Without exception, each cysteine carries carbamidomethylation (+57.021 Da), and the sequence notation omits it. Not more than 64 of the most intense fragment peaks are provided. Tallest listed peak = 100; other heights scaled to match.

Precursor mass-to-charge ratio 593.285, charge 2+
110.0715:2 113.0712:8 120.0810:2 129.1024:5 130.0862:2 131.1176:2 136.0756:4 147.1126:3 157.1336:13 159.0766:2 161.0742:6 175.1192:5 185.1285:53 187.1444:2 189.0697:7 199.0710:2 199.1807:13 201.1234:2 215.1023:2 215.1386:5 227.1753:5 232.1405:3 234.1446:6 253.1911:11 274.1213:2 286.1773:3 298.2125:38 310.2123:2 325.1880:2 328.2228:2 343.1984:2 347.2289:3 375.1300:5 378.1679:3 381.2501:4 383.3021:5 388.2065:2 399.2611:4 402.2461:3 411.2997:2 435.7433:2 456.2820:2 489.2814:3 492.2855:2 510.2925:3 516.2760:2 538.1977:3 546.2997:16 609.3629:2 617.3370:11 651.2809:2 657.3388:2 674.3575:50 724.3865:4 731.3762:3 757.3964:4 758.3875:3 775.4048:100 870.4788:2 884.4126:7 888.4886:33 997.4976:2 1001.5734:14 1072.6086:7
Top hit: GMLCDVYISK, probability 90%
PTMs: only the fixed ones
Bonds covered: 8 of 9
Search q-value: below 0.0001
Order taken from the database: G1-M2
Ions assigned:
147.1126,y1
234.1446,y2
347.2289,y3
510.2925,y4
609.3629,y5
724.3865,y6
884.4126,y7
997.4976,y8
189.0697,b2
129.1024,y1-H2O
130.0862,y1-NH3
492.2855,y4-H2O
161.0742,a2
136.0756,imm. Y

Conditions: organism=Dreissena rostriformis bugensis. Sample conditions: material: digestive gland. Proteins were proteolysed with trypsin. Spectrometer: Q Exactive HF-X.